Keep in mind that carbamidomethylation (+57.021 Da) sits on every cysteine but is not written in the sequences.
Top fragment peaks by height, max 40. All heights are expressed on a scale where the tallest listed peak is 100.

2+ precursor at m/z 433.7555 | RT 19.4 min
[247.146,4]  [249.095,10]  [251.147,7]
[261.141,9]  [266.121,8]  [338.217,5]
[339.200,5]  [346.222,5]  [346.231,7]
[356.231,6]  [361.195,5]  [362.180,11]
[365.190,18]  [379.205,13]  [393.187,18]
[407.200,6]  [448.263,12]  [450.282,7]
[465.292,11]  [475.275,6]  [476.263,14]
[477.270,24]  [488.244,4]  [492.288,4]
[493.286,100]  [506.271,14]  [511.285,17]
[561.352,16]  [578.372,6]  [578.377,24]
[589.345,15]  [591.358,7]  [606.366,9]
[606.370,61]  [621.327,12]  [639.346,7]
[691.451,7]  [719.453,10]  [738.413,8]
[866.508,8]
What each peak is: 247.146 b4++, 251.147 internal-HL, 261.141 y2, 266.121 internal-QH, 338.217 b3-H2O, 339.200 b3-NH3, 356.231 b3, 361.195 y6-NH3++, 365.190 internal-VQH, 379.205 internal-QHL, 465.292 a4, 475.275 b4-H2O, 476.263 b4-NH3, 492.288 internal-QHLL, 493.286 b4, 511.285 y4, 578.377 a5, 589.345 b5-NH3, 606.370 b5, 621.327 y5-H2O, 639.346 y5, 719.453 b6, 738.413 y6, 866.508 parent
Potential peptides:
  KVQHLLE 99%
Modified residues: none
Precursor mass error: -6.6 ppm
Matched intensity: 70%
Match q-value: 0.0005
Source protein: Large ribosomal subunit protein uL30 (rpmD, B8H4F2)
Protein's organism: Caulobacter vibrioides
Neutral mass: 865.496 Da

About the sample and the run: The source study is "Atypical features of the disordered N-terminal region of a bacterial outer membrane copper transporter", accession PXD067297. The sample comes from Caulobacter vibrioides NA1000. Peptides were generated by digestion with trypsin. Run on timsTOF Pro.